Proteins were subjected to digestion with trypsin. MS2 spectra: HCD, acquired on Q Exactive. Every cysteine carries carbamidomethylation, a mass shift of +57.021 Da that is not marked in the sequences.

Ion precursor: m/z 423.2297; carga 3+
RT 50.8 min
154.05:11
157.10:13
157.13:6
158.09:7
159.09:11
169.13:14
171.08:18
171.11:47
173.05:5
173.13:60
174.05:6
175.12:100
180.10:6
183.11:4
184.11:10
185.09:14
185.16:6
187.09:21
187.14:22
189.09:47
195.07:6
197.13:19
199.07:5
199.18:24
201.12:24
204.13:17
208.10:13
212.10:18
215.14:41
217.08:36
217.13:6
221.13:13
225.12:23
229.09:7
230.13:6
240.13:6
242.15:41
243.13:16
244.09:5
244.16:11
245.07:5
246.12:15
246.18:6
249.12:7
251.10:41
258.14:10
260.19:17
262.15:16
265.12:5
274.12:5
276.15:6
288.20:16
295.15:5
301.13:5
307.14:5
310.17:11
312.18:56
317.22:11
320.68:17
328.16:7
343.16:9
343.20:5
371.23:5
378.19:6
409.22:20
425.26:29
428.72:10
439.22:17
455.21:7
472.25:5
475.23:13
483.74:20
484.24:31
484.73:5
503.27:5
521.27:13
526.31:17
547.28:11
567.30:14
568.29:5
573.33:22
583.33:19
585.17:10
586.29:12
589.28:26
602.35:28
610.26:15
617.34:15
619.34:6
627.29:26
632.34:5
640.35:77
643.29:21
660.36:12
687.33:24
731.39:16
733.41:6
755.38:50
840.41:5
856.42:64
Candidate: GILQTDGGTIHR
Match confidence: confident
Calculated mass: 1266.6680 Da; Backbone bonds with an ion: 9 of 11; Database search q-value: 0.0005; Measured neutral mass: 1266.667 Da; Residues whose order the peaks leave open: G1-I2, L3-Q4
Marked peaks: 158.09: y1-NH3, 171.11: b2, 175.12: y1, 295.15: y2-NH3, 312.18: y2, 320.68: y6²⁺, 378.19: y7²⁺, 409.22: internal GTIH, 425.26: y3, 428.72: y8²⁺, 483.74: y9-H2O²⁺, 484.24: y9-NH3²⁺, 526.31: y4, 547.28: b11²⁺, 583.33: y5, 640.35: y6, 755.38: y7, 856.42: y8